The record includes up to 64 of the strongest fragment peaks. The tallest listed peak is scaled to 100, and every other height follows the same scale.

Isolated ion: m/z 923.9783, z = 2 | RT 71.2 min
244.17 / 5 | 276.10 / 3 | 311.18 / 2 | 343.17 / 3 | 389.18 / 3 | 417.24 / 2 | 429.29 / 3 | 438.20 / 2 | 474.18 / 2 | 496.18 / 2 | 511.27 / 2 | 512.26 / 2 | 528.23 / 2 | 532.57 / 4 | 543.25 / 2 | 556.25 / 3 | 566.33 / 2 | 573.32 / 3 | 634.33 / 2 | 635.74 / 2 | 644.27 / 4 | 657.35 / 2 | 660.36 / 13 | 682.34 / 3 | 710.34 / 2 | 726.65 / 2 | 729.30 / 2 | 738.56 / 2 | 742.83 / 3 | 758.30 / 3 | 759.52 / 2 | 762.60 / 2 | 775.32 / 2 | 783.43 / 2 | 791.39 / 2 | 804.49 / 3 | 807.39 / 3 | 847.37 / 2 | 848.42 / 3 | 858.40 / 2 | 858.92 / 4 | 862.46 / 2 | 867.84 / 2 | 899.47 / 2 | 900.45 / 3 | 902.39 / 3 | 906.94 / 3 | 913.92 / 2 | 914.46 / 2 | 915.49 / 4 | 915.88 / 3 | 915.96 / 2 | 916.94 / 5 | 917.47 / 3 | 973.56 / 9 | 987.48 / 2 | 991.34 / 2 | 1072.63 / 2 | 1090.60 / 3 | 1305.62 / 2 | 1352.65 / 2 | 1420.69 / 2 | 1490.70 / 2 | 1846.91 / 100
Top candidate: M(ox)QLEEQVLTVSSEIPK
P(correct): 0.99
Modified residues: oxidation on M1; Molecular formula: C79H135N19O29S; Calculated mass: 1845.9394 Da; Explained intensity: 15%; Bond coverage: 7 of 15; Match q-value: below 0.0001; Protein: RAD50-interacting protein 1 (RINT1, Q08DT8); Residues: 86-101; Order taken from the database: M1-Q2, L3-Q6, T9-V10, S11-E13, P15-K16
Annotated peaks: 660.36 -> y6, 973.56 -> y9, 244.17 -> y2, 758.30 -> b6-NH3, 276.10 -> b2, 987.48 -> b8, 1490.70 -> b13, 775.32 -> b6, 1072.63 -> y10

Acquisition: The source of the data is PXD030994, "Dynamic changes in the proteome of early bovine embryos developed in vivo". Species sampled: Bos taurus. The enzyme used for digestion was trypsin. The mass spectrometer used for acquisition was timsTOF Pro.